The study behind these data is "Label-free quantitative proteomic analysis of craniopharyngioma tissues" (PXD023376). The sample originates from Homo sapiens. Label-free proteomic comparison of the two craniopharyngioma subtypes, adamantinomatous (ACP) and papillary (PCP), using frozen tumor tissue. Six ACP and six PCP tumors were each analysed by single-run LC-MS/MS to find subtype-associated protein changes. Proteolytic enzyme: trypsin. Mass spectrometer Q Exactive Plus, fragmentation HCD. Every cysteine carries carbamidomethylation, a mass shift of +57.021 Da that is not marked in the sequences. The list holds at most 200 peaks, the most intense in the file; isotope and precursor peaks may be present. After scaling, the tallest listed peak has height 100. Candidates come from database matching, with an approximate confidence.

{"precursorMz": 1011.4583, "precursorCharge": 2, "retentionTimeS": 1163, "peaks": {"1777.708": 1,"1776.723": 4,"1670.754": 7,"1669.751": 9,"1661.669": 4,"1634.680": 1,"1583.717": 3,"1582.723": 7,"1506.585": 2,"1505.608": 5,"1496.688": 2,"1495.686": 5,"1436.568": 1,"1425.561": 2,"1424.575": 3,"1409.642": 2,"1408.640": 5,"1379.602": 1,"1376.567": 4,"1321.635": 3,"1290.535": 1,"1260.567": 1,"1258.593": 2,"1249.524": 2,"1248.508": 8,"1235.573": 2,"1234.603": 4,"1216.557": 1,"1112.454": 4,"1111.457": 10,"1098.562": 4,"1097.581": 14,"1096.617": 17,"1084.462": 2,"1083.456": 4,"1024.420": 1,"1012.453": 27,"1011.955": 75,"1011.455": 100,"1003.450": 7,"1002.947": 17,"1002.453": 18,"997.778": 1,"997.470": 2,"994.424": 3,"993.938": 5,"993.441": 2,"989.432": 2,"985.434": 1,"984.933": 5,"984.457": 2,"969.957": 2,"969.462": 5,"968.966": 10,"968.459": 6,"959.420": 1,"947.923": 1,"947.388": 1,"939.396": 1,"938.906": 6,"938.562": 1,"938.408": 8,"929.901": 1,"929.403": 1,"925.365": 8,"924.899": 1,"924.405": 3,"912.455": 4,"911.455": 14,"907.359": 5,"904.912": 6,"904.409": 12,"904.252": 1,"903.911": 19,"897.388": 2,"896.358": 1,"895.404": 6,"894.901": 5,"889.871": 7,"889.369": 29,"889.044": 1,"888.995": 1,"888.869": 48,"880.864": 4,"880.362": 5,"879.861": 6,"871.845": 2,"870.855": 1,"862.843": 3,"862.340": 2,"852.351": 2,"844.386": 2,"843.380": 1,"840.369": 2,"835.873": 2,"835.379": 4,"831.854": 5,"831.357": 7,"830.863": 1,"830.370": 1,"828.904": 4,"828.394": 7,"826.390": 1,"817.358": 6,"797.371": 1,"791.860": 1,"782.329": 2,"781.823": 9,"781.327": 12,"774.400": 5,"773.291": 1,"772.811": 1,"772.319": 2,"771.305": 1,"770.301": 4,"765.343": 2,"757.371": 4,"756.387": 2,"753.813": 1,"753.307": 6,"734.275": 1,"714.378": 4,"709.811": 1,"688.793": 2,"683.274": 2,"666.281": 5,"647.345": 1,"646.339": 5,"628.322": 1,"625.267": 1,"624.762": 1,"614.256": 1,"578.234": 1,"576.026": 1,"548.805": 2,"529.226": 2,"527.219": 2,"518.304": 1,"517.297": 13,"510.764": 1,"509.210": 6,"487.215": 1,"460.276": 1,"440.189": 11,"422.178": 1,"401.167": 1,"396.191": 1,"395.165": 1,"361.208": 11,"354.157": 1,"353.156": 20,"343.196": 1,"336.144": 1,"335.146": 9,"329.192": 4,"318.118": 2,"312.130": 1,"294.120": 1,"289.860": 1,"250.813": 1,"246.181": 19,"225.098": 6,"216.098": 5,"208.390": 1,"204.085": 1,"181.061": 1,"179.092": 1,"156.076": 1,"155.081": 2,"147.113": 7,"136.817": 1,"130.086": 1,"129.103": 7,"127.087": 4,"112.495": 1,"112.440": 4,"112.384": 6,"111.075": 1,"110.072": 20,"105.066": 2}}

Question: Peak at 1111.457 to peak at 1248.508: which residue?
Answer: The gap equals 137.051 and corresponds to histidine (H), which has a residue mass of 137.059.

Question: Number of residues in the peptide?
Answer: Peptide length = 18 residues.

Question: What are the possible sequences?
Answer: SQHSSSSSHWHQEGVDVK (99%)

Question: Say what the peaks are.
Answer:
mz,ion
1011.455,precursor(2+)
1011.955,precursor(2+) iso1
888.869,b16(2+)
889.369,b16(2+) iso1
1012.453,precursor(2+) iso2
110.072,imm. H
353.156,b3
246.181,y2
903.911,y16(2+)
1002.453,precursor-H2O(2+)
1002.947,precursor-H2O(2+) iso1
911.455,y8
517.297,y5
904.409,y16(2+) iso1
440.189,b4
361.208,y3
1111.457,b10
335.146,b3-H2O
1669.751,y15
938.408,b17(2+)
925.365,b9
1248.508,b11
831.357,b15(2+)
129.103,y1-H2O
1670.754,y15 iso1
1003.450,precursor-H2O(2+) iso2
889.871,b16(2+) iso2
1582.723,y14
147.113,y1
879.861,b16-H2O(2+)
938.906,b17(2+) iso1
904.912,y16(2+) iso2
895.404,y16-H2O(2+) iso1
225.098,internal HS
753.307,b13(2+)
509.210,b5-H2O
774.400,y7
907.359,b9-H2O
880.362,b16-H2O(2+) iso1
831.854,b15(2+) iso1
1495.686,y13
894.901,y16-H2O(2+)
1505.608,b13
1408.640,y12
216.098,b2
646.339,y6
1376.567,b12
912.455,y8 iso1
1776.723,b16
757.371,y7-NH3
835.379,y15(2+)
1234.603,y10
770.301,b8-H2O
1083.456,a10
1112.454,b10 iso1
880.864,b16-H2O(2+) iso2
1321.635,y11
1583.717,y14 iso1
756.387,y7-H2O
683.274,b7-H2O
1409.642,y12 iso1
688.793,b12(2+)
835.873,y15(2+) iso1
527.219,b5
1084.462,a10 iso1
1496.688,y13 iso1
614.256,b6
647.345,y6 iso1
294.120,internal HSS-H2O
460.276,y4
395.165,internal HQE
753.813,b13(2+) iso1
130.086,y1-NH3
422.178,b4-H2O
771.305,b8-H2O iso1
959.420,y17-NH3(2+)
791.860,y14(2+)
628.322,y6-H2O
401.167,internal EGVD
343.196,y3-H2O
518.304,y5 iso1
929.901,b17-H2O(2+) iso1
929.403,b17-H2O(2+)
354.157,b3 iso1
111.075,imm. H iso1
624.762,b11(2+)
625.267,b11(2+) iso1
312.130,internal HSS

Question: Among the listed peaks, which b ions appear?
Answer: b2, b3, b4, b5, b6, b9, b10, b11, b12, b13, b15, b16 and b17.